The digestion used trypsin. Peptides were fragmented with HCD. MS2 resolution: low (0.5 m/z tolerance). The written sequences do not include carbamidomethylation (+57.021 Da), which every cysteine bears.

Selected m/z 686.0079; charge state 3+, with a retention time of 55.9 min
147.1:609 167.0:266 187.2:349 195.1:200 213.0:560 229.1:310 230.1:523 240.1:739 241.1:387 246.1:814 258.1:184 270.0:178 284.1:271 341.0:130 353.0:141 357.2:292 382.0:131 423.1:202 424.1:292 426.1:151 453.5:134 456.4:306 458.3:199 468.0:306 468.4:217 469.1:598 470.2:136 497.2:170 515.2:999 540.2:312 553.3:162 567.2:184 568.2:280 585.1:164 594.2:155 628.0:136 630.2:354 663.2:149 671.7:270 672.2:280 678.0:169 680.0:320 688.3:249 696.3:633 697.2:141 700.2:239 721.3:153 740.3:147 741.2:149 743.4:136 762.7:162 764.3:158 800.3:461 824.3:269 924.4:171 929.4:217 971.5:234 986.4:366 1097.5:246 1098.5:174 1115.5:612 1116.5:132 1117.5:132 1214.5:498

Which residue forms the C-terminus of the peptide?
Lysine, symbol K.

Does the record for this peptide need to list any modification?
No.

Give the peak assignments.
147.1 -> y1, 230.1 -> a2, 246.1 -> y2, 258.1 -> b2 or y5^2, 353.0 -> b3-18, 458.3 -> y4, 469.1 -> b4-17, 470.2 -> b4-17 iso1, 497.2 -> y5-18, 515.2 -> y5, 567.2 -> b5-18, 568.2 -> b5-17, 585.1 -> b5, 630.2 -> y6, 672.2 -> y13^2, 680.0 -> parent-18^3, 696.3 -> b6-18, 697.2 -> b6-18 iso1, 800.3 -> y8, 824.3 -> b7-18, 924.4 -> b8-17, 929.4 -> y9, 986.4 -> y10, 1097.5 -> y11-18, 1098.5 -> y11-18 iso1, 1115.5 -> y11, 1116.5 -> y11 iso1, 1214.5 -> y12

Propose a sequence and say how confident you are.
QELDVEKVEGELGDGPDVK - 0.98

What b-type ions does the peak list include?
b5.